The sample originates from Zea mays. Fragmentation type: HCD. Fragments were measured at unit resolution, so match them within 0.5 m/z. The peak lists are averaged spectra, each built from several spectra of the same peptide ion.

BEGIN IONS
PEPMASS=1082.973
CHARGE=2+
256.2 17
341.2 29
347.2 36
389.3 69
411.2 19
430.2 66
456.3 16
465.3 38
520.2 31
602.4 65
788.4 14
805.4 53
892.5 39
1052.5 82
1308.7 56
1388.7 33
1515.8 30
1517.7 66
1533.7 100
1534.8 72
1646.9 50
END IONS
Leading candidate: ADC[Carbamidomethyl]TAIQPGQAC[Carbamidomethyl]YQPDDVR
Confidence: high, 90%
Other possibilities: n/a
Elemental formula: C88H137N27O33S2
Intensity explained: 60%
Backbone bonds with an ion: 7 of 18
Identified fragments:
y13: 1533.7
y8: 1052.5
y13 M+1: 1534.8
y3: 389.3
b4-H2O: 430.2
y11: 1308.7
y14: 1646.9
y7: 892.5
b3: 347.2
y2-H2O: 256.2